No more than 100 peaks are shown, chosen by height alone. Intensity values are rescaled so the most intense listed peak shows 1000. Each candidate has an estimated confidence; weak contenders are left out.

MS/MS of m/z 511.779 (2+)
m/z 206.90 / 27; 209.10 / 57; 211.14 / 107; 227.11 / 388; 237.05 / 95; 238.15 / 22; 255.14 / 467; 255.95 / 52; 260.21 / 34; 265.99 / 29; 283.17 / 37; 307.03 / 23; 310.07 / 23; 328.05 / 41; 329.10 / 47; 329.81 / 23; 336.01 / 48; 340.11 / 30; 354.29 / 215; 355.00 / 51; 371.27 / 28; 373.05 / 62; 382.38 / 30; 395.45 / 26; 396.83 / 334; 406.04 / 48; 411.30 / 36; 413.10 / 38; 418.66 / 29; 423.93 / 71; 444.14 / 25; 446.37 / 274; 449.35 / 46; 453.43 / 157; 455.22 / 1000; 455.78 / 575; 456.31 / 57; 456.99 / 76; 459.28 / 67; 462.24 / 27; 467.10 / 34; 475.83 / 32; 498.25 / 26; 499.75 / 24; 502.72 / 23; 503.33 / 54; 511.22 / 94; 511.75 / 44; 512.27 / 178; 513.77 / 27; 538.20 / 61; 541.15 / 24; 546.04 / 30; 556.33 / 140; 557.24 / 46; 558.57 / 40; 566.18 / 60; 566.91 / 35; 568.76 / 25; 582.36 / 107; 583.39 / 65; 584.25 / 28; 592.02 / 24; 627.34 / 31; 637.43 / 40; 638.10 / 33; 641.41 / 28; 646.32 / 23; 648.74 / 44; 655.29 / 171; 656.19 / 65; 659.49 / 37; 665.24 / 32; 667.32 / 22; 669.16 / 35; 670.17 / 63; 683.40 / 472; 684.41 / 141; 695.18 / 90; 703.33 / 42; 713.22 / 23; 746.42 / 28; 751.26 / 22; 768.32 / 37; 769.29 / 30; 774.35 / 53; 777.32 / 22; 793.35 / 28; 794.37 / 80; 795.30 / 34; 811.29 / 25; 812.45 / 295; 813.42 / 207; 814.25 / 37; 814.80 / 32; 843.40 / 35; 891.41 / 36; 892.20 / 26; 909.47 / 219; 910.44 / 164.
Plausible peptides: {"LPETEVVHV": "almost certain, 99%"}
Monoisotopic mass: 1021.5444 Da
Matched intensity: 45%
Bonds covered: 7 of 8
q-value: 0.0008
Residues the ladder does not order: H8-V9
Identified fragments: {"255.14": "y2", "354.29": "y3", "227.11": "y4++", "582.36": "y5", "683.40": "y6", "812.45": "y7", "909.47": "y8", "455.22": "y8++", "211.14": "b2", "446.37": "y8-H2O++", "453.43": "y4 or b8++", "684.41": "y6 M+1", "910.44": "y8 M+1"}

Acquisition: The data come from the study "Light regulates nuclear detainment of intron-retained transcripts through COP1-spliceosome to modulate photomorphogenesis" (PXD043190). Sample organism: Arabidopsis thaliana. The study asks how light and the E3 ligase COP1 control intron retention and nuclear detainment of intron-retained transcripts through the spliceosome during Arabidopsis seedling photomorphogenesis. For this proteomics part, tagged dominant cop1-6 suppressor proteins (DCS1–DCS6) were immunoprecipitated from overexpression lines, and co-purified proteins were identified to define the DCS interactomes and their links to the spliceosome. Sample details: genotype: DCS5 overexpression (YFP tag); treatment: immunoprecipitation bait DCS5 (YFP tag). Proteolysis was carried out with trypsin. For these measurements the instrument was Orbitrap Fusion and fragmentation was done by HCD. MS2 resolution: low (0.5 m/z tolerance).